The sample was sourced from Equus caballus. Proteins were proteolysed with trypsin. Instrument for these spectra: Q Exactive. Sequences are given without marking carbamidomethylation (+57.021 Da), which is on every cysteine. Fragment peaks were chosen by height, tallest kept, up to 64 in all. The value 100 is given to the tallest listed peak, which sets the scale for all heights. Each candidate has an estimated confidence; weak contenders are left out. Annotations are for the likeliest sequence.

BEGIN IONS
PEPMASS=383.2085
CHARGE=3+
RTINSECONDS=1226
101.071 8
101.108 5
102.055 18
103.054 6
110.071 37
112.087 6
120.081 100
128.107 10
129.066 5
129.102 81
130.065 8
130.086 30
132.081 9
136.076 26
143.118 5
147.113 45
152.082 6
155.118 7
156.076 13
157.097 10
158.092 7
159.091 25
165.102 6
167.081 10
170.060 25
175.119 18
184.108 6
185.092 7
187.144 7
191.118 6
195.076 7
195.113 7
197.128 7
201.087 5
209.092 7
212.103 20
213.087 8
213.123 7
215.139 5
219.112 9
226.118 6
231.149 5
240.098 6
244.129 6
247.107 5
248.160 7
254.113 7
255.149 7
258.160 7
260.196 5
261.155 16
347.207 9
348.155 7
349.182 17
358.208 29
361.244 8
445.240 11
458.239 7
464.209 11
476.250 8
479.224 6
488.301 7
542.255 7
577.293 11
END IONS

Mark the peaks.
y1 at 147.113; y2 at 261.155; y3 at 358.208; y4 at 445.240; b3 at 347.207; b4 at 476.250; y1-H2O at 129.102; y1-NH3 at 130.086; y2-NH3 at 244.129; y5-NH3 at 542.255; b2-H2O at 258.160; b3-H2O(2+) at 165.102; b4-H2O at 458.239; a1 at 101.108; int. FAE at 348.155; imm. E at 102.055; imm. F at 120.081

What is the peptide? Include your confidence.
KFAELNSPNK 0.99

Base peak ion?
The peak at m/z 120.081 is imm. F: the immonium ion of phenylalanine.

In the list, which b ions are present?
b3 and b4.

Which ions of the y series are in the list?
y1, y2, y3 and y4.

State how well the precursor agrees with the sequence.
Taking 383.2084 as the calculated m/z, the error equals +0.3 ppm.